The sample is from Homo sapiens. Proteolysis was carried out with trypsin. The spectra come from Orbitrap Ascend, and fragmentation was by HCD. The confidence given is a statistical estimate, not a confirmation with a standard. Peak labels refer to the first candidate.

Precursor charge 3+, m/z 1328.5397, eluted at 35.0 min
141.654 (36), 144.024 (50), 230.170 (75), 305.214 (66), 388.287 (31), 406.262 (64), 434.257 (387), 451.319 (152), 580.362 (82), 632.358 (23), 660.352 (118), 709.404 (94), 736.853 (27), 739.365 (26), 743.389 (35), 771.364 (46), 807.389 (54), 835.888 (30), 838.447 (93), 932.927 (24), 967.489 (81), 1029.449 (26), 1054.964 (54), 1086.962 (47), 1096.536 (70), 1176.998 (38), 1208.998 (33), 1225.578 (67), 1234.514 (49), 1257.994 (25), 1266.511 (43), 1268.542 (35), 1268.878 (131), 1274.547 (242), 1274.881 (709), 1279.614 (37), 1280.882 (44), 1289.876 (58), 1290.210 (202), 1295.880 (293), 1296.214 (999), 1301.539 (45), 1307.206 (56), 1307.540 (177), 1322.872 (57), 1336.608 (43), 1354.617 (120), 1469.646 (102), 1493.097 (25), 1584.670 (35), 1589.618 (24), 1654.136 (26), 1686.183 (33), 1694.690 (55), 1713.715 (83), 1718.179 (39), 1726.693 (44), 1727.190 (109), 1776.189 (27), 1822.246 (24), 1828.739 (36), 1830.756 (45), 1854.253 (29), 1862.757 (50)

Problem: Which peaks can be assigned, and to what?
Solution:
  451.319 y1 +K[TMTpro]
  580.362 y2 +E
  709.404 y3 +E
  838.447 y4 +E
  967.489 y5 +E
  1096.536 y6 +E
  1225.578 y7 +E
  1354.617 y8 +E
  1469.646 y9 +D
  1584.670 y10 +D
  1713.715 y11 +E
  1828.739 y12 +D
  434.257 b1 +[TMTpro]-E
  660.352 b3 +PE
  807.389 b4 +M[Oxidation]
  736.853 b10^2+
  1257.994 b18^2+
  1336.608 y8-18
  1726.693 y26-98^2+
  743.389 b4-64
  771.364 b11-98^2+
  835.888 b12-98^2+
  1029.449 b15-98^2+
  1086.962 b16-98^2+
  1208.998 b18-98^2+
  1266.511 b19-98^2+
  406.262 a1
  632.358 a3
  1295.880 precursor-98^3+
  1307.206 precursor-64^3+
  1322.872 precursor-17^3+
  305.214 whole tag
  1296.214 precursor-98^3+ 13C
  1307.540 precursor-64^3+ 13C
  1727.190 y26-98^2+ 13C

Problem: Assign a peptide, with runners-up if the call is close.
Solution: [TMTpro]-EPEM[Oxidation]PGPREES[Phospho]EEEEDEDDEEEEEEEK[TMTpro]
Est. probability: 99%
Competing matches: none in contention

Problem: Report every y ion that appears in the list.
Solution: y1, y2, y3, y4, y5, y6, y7, y8, y9, y10, y11 and y12.

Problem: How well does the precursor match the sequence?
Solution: The error is +0.1 ppm, given a calculated m/z of 1328.5395.

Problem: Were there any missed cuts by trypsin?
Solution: 1, namely after R8.

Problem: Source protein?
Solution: Protein DEK (DEK, P35659), residues 22 to 48.